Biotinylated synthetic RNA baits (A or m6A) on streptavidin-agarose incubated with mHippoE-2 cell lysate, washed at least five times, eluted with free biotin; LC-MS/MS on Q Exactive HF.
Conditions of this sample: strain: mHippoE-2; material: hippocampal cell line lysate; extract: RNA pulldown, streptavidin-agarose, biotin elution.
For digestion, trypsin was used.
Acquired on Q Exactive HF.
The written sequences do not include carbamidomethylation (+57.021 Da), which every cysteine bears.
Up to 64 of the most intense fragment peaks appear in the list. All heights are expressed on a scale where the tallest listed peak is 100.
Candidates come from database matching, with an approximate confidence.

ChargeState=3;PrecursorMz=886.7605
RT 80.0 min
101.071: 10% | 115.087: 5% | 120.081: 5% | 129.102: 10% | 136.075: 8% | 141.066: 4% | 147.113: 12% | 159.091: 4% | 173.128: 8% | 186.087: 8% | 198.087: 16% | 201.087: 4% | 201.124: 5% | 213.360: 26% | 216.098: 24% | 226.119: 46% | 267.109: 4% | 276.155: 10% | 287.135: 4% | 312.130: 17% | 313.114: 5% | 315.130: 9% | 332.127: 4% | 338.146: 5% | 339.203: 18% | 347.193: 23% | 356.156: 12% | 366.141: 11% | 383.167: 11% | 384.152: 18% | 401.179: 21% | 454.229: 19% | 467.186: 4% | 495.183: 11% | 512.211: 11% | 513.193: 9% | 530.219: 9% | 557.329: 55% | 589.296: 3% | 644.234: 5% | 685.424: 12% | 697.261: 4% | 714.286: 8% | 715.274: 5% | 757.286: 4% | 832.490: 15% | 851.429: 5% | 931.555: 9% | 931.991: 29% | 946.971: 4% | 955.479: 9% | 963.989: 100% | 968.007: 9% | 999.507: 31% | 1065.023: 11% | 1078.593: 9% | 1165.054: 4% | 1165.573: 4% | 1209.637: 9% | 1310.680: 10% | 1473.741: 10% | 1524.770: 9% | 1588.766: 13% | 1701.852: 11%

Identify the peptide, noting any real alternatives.
GGTNAEMAPQIDYTMM[Oxidation]VFKPIAEK
Reliability: probable

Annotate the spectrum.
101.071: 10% [immonium Q] | 115.087: 5% [?] | 120.081: 5% [immonium F] | 129.102: 10% [y1-H2O] | 136.075: 8% [immonium Y] | 141.066: 4% [?] | 147.113: 12% [y1] | 159.091: 4% [?] | 173.128: 8% [?] | 186.087: 8% [int. NA] | 198.087: 16% [b3-H2O] | 201.087: 4% [int. AE] | 201.124: 5% [?] | 213.360: 26% [?] | 216.098: 24% [b3] | 226.119: 46% [int. PQ] | 267.109: 4% [?] | 276.155: 10% [y2] | 287.135: 4% [int. TNA] | 312.130: 17% [b4-H2O] | 313.114: 5% [b4-NH3] | 315.130: 9% [int. NAE] | 332.127: 4% [int. AEM] | 338.146: 5% [?] | 339.203: 18% [int. PQI] | 347.193: 23% [y3] | 356.156: 12% [?] | 366.141: 11% [?] | 383.167: 11% [b5-H2O] | 384.152: 18% [b5-NH3] | 401.179: 21% [b5] | 454.229: 19% [int. PQID] | 467.186: 4% [?] | 495.183: 11% [?] | 512.211: 11% [b6-H2O] | 513.193: 9% [b6-NH3] | 530.219: 9% [b6] | 557.329: 55% [y5] | 589.296: 3% [?] | 644.234: 5% [b7-NH3] | 685.424: 12% [y6] | 697.261: 4% [?] | 714.286: 8% [b8-H2O] | 715.274: 5% [b8-NH3] | 757.286: 4% [?] | 832.490: 15% [y7] | 851.429: 5% [y14++] | 931.555: 9% [y8] | 931.991: 29% [y16-CH4SO++] | 946.971: 4% [?] | 955.479: 9% [y16-NH3++] | 963.989: 100% [y16++] | 968.007: 9% [?] | 999.507: 31% [y17++] | 1065.023: 11% [y18++] | 1078.593: 9% [y9] | 1165.054: 4% [y20++] | 1165.573: 4% [?] | 1209.637: 9% [y10] | 1310.680: 10% [y11] | 1473.741: 10% [y12] | 1524.770: 9% [y13-CH4SO] | 1588.766: 13% [y13] | 1701.852: 11% [y14]